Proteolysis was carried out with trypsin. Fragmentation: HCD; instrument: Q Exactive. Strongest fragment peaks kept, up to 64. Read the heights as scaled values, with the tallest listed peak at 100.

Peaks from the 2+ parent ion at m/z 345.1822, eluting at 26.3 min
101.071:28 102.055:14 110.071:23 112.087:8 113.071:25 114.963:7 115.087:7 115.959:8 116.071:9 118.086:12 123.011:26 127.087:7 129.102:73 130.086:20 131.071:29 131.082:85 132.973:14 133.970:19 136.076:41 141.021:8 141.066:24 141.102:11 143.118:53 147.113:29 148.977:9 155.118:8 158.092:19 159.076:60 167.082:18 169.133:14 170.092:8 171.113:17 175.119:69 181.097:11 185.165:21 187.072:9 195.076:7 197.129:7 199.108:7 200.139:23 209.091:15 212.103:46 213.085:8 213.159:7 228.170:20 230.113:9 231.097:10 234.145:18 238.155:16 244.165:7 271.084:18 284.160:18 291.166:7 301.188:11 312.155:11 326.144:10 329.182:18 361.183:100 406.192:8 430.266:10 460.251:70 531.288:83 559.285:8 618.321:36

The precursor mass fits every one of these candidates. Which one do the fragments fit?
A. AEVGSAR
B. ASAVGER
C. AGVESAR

B. The b and y ion matches total 2 for A, 8 for B and 2 for C.

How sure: high, 98%
Peak assignments:
* 102.055 = imm E
* 112.087 = imm R-NH3
* 131.082 = a2
* 141.066 = b2-H2O
* 143.118 = internal AV-CO
* 158.092 = y1-NH3
* 159.076 = b2
* 171.113 = internal AV
* 175.119 = y1
* 187.072 = internal GE
* 212.103 = b3-H2O
* 230.113 = b3
* 301.188 = a4
* 329.182 = b4
* 361.183 = y3
* 460.251 = y4
* 531.288 = y5
* 618.321 = y6